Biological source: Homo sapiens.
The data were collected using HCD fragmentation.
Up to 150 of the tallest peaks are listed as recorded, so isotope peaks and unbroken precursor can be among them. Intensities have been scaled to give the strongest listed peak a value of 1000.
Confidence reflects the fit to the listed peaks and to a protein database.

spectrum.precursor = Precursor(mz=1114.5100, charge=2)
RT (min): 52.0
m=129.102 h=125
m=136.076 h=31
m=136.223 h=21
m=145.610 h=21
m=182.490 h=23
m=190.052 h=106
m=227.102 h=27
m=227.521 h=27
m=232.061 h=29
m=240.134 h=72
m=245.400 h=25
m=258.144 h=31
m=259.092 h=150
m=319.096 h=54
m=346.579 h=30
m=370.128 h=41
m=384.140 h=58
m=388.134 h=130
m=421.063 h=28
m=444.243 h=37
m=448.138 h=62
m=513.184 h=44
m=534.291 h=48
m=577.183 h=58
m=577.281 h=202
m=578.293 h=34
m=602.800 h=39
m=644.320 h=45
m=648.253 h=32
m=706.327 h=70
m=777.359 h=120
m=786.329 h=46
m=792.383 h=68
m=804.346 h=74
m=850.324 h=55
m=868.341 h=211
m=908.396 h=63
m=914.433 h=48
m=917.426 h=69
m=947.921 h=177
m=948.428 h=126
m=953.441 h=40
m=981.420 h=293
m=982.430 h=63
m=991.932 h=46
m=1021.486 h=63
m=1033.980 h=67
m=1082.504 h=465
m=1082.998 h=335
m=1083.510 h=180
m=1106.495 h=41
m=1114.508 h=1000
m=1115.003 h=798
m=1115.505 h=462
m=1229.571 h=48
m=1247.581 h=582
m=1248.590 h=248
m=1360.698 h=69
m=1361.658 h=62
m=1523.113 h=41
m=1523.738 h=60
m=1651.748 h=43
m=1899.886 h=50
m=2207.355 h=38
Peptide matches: {"(ac)-M(ox)EEEKYLPELMAEKDSLD": 0.90}
Mods: acetylation on the N-terminus and oxidation on M1 | Formula: C95H150N20O37S2 | Theoretical neutral mass: 2226.9912 Da | Mass error: +6.4 ppm | Explained intensity: 83% | Source protein: KH domain-containing, RNA-binding, signal transduction-associated protein 2 (KHDRBS2, Q5VWX1) | Protein positions: 1-18 | Order not shown by the fragments: P8-E9, K14-D15, S16-D18
Assigned peaks: imm. Y (136.08), b1 (190.05), int PE (227.10), int EK-H2O (240.13), int EK (258.14), int EE (259.09), b2 (319.10), b3-CH4SO (384.14), int EEE (388.13), int KDSL (444.24), b3 (448.14), b4-CH4SO (513.18), int EKYL (534.29), b4 (577.18), y5 (577.28), y6 (706.33), y7 (777.36), b6-CH4SO (804.35), b6-H2O (850.32), b6 (868.34), y8 (908.40), b7-CH4SO (917.43), b15 2+ (947.92), b15 2+ M+1 (948.43), b7 (981.42), b7 M+1 (982.43), y9 (1021.49), precursor-CH4SO 2+ (1082.50), precursor-CH4SO 2+ M+1 (1083.00), precursor 2+ (1114.51), precursor 2+ M+1 (1115.00), precursor 2+ M+2 (1115.51), y11-H2O (1229.57), y11 (1247.58), y11 M+1 (1248.59), y13 (1523.74), b13 (1651.75)